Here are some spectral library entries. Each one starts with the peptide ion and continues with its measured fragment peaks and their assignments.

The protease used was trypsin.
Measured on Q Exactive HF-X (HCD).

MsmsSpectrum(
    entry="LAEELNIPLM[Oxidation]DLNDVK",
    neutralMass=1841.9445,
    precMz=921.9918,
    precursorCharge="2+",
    mz_values=np.array([120.083, 147.115, 157.136, 185.131, 201.090, 228.138, 246.185, 259.096, 277.122, 298.145, 314.176, 330.134, 341.223, 357.180, 372.182, 439.235, 443.220, 475.257, 511.285, 528.311, 556.308, 557.260, 588.348, 625.328, 653.323, 670.349, 703.371, 738.420, 766.410, 783.435, 815.371, 823.418, 996.550, 1009.499, 1060.549, 1138.544, 1173.635, 1223.677, 1251.629, 1287.681]),
    intensity_values=np.array([67, 67, 60, 148, 67, 95, 49, 121, 71, 52, 108, 98, 57, 56, 65, 54, 225, 51, 50, 61, 95, 60, 60, 68, 135, 192, 57, 54, 61, 169, 92, 79, 369, 130, 999, 109, 106, 65, 62, 145]),
    assignment=["", "y1+", "a2+", "b2+", "int AE", "int LN", "y2+", "int EE", "", "", "b3+", "int AEE", "int LNI", "int ELN", "int EEL", "", "b4+", "y4+", "", "a5+", "b5+", "", "y5+", "", "b6-NH3+", "b6+", "y6+", "", "b7-NH3+", "b7+", "", "", "y9-CH4SO+", "", "y9+", "", "y10+", "y11-CH4SO+", "", "y11+"]
)
Confidence: high

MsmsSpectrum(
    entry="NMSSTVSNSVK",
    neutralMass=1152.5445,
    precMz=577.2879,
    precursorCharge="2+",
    mz_values=np.array([104.055, 125.073, 129.104, 130.088, 136.078, 147.115, 153.068, 157.099, 170.095, 185.095, 201.072, 216.138, 218.099, 223.111, 229.067, 246.094, 315.116, 316.101, 333.127, 333.220, 447.265, 451.246, 451.749, 476.255, 534.296, 590.339, 633.365, 718.402, 734.414, 804.435, 805.437, 821.448, 872.470, 873.492, 890.474, 901.484, 902.489, 908.482, 937.501, 1049.507]),
    intensity_values=np.array([111, 50, 265, 67, 124, 136, 132, 50, 938, 74, 76, 77, 768, 444, 145, 492, 62, 50, 89, 73, 65, 140, 479, 79, 308, 54, 158, 62, 199, 86, 135, 350, 60, 60, 73, 80, 279, 999, 73, 136]),
    assignment=["imm. M", "", "y1-H2O+", "y1-NH3+", "", "y1+", "", "", "", "", "", "", "a2+", "", "b2-NH3+", "b2+", "b3-H2O+", "b3-NH3+", "b3+", "y3+", "y4+", "", "", "", "y5+", "", "y6+", "", "y7+", "", "", "y8+", "", "", "y9-H2O+", "", "", "y9+", "", ""]
)
Confidence: high